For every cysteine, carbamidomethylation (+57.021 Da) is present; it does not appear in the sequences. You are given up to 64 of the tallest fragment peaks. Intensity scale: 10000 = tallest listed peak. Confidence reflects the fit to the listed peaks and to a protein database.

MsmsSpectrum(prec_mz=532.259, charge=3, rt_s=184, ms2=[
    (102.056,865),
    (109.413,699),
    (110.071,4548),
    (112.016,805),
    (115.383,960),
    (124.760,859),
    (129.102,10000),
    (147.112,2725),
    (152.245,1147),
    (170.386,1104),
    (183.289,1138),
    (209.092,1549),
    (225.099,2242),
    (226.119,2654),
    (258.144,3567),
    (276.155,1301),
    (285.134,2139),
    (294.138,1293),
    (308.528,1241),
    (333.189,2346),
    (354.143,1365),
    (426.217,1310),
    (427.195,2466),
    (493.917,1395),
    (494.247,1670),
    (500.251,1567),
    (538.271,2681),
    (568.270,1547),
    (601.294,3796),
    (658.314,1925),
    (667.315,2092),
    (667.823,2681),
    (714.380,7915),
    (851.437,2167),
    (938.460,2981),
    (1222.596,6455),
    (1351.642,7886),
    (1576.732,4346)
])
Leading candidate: DKEFHSHLTSHEK
How sure: very high, 99%
Runners-up: none found
Modified residues: none | Molecular formula: C69H103N21O23 | Calculated monoisotopic mass: 1593.7536 Da | Matched intensity: 76% | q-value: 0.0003 | Measured neutral mass: 1593.755 Da
Fragment matches: y1 147.112; y2 276.155; y4 500.251; y5 601.294; y6 714.380; y7 851.437; y7^2 426.217; y8 938.460; y9^2 538.271; y10 1222.596; y11 1351.642; y12^3 493.917; y1-H2O 129.102; y2-H2O 258.144; y11-H2O^2 667.315; b2-H2O 226.119; internal-HS 225.099; internal-FH 285.134; internal-SHE 354.143; E immonium 102.056; H immonium 110.071; y12^3 iso1 494.247; y11-H2O^2 iso1 667.823

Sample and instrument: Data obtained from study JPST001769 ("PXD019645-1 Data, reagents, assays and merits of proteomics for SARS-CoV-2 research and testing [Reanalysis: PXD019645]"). The peptides result from digestion with trypsin. Which instrument? Orbitrap Fusion Lumos.